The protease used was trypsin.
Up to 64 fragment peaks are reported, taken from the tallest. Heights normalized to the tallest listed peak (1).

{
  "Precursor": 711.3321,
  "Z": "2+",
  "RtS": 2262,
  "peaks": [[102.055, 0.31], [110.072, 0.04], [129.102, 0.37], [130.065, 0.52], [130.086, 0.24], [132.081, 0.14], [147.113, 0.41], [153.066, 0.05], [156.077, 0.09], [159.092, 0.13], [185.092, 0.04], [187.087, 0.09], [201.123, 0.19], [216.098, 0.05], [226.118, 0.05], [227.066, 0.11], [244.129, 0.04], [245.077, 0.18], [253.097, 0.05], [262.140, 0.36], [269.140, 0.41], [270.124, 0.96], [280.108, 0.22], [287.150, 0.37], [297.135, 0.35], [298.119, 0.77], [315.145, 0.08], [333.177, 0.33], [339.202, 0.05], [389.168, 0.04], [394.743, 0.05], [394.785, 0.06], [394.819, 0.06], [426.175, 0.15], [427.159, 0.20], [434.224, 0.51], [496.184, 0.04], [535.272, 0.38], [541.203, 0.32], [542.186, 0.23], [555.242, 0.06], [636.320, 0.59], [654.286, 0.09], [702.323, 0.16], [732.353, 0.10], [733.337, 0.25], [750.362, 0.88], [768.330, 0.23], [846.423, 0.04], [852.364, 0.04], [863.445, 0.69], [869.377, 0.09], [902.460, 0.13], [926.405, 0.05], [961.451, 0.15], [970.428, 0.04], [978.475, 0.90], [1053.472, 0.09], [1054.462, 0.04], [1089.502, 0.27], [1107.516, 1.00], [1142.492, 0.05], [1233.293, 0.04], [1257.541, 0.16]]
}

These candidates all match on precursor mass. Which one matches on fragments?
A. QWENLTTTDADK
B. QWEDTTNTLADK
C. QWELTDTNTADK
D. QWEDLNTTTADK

D, peptide QWEDLNTTTADK.

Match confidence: secure
Assigned peaks:
immonium E	102.055
y1-H2O	129.102
y1-NH3	130.086
y1	147.113
immonium W	159.092
internal-NT	216.098
internal-ED-H2O	227.066
y2-H2O	244.129
internal-ED	245.077
y2	262.140
a2	287.150
b2-H2O	297.135
b2-NH3	298.119
b2	315.145
y3	333.177
internal-TTAD	389.168
b3-H2O	426.175
b3-NH3	427.159
y4	434.224
y5	535.272
b4-H2O	541.203
b4-NH3	542.186
y6	636.320
b5-H2O	654.286
prec-H2O^2	702.323
y7-H2O	732.353
y7-NH3	733.337
y7	750.362
b6-H2O	768.330
y8-NH3	846.423
y8	863.445
b7-H2O	869.377
y9-NH3	961.451
b8-H2O	970.428
y9	978.475
y10	1107.516
b11-H2O	1257.541